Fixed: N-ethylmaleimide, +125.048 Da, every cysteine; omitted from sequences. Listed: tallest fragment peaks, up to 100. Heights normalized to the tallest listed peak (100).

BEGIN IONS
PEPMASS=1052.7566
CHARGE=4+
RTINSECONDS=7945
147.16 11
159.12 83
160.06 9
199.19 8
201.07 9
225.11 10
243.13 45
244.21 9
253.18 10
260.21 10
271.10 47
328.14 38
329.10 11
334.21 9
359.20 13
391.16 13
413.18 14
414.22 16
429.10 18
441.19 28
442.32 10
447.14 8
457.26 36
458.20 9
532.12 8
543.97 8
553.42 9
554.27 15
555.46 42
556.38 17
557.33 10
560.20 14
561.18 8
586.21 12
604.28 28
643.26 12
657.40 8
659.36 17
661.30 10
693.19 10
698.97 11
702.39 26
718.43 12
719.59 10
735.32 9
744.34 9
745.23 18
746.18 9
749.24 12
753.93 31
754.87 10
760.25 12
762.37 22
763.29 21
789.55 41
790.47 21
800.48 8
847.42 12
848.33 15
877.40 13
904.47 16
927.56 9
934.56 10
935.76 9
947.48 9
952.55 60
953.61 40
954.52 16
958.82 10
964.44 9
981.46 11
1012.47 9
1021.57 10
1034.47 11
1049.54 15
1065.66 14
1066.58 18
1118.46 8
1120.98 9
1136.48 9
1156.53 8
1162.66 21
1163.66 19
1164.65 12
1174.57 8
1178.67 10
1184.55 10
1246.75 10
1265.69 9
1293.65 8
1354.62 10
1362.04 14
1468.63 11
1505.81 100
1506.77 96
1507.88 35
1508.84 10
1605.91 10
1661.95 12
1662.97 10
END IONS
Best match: (ac)-DIWFGTPEGEFVSM(ox)GVISDGNSYGVPDDLLYSFPVVIK
How sure: highly likely, 85%
Also possible: none found
Mods: acetylation on the N-terminus and oxidation on M14
Molecular formula: C195H283N41O61S
Calculated monoisotopic mass: 4207.0024 Da
Precursor mass error: -1.2 ppm
Explained intensity: 49%
Cleavages seen: 17 of 37
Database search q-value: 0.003
Residues whose order the peaks leave open: D1-I2, P7-E10, F11-Y23, G24-V25, P26-D28, P34-V35
Ion assignments: 147.16 -> y1 | 260.21 -> y2 | 359.20 -> y3 | 555.46 -> y5 | 702.39 -> y6 | 789.55 -> y7 | 952.55 -> y8 | 1065.66 -> y9 | 1178.67 -> y10 | 1505.81 -> y13 | 1661.95 -> y15 | 271.10 -> b2 | 457.26 -> b3 | 604.28 -> b4 | 661.30 -> b5 | 762.37 -> b6 | 1174.57 -> b10 | 934.56 -> y8-H2O | 643.26 -> b5-H2O | 744.34 -> b6-H2O | 1156.53 -> b10-H2O | 243.13 -> a2 | 159.12 -> Imm-W | 458.20 -> b3 13C | 556.38 -> y5 13C | 790.47 -> y7 13C | 953.61 -> y8 13C | 1506.77 -> y13 13C | 1662.97 -> y15 13C

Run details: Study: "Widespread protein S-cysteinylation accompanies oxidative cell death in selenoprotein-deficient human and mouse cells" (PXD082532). Species in the dataset: Homo sapiens and Mus musculus. Recorded for this sample: extract: in-gel tryptic digest. Enzyme used for proteolysis: trypsin. Spectra were acquired by HCD fragmentation; the instrument was Orbitrap Fusion Lumos. Fragment m/z values are accurate only to about 0.5.